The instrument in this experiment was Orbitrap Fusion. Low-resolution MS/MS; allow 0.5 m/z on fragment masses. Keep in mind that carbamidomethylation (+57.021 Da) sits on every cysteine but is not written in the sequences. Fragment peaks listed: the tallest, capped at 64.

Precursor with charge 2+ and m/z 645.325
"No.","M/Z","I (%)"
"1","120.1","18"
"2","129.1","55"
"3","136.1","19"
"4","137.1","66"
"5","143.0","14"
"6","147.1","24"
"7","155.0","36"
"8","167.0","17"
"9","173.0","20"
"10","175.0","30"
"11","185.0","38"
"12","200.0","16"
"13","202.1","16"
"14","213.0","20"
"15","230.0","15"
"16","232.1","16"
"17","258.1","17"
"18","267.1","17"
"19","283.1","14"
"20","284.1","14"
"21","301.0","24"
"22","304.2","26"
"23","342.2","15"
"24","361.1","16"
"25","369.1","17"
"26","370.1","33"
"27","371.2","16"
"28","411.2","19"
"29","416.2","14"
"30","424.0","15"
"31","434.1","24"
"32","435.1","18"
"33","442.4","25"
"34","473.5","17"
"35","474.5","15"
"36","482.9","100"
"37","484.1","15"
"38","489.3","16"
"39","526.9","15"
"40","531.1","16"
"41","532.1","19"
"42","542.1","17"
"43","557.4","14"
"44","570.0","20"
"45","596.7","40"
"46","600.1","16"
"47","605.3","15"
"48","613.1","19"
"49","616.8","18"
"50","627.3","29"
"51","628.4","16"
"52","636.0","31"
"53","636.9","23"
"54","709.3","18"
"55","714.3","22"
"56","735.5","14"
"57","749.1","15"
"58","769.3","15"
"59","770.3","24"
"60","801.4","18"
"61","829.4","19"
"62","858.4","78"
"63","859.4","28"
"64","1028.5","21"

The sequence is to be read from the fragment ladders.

With m/z 645.325 and charge 2+, the precursor has a neutral mass of 1288.635 Da.

y ladder, read from the C-terminal end, beginning with water plus a proton (19.018):
y? 155.0: +136.0 = unidentified residues
y? 283.1: +128.1 = K/Q
y? 370.1: +87.0 = S
y? 627.3: +257.2 = maybe A + W, or C(+57.02) + P, or E + K/Q, or R + T; order not shown
y? 714.3: +87.0 = S
y? 801.4: +87.1 = S
y? 858.4: +57.0 = G
y? 1028.5: +170.1 = maybe A + V, or G + L/I; order not shown
MH+ minus the last y ion: 261.1 = maybe C(+57.02) + T, or F + N, or M(+15.99) + N; order not shown

From the N-terminus, the b series, with one proton (1.007) as its origin:
b2 175.0: +174.0 = a gap consistent with S + S
b? 489.3: +314.3 = maybe K/Q + W; order not shown

From b 175.0, y 1028.5 and the neutral mass: 87.2 = S

Partial sequence: <174.0>S<170.1>GSS<257.2>S(K/Q)<136.0>.

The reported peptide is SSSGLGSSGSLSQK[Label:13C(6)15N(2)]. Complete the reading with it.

SS accounts for the 174.0 gap (calc. 174.064).
GL accounts for the 170.1 gap (calc. 170.106).
GSL accounts for the 257.2 gap (calc. 257.138).
K[Label:13C(6)15N(2)] accounts for the 136.0 gap (calc. 136.109).
The whole peptide comes to 1288.635 Da, against 1288.635 measured.

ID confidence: 99%
Ions assigned: 137.1: y1-H2O+, 147.1: a2+, 155.0: y1+, 175.0: b2+, 283.1: y2+, 301.0: b4-H2O+, 370.1: y3+, 489.3: b6+, 627.3: y6+, 628.4: y6+ isotope, 636.0: prec-H2O++, 714.3: y7+, 801.4: y8+, 858.4: y9+, 859.4: y9+ isotope, 1028.5: y11+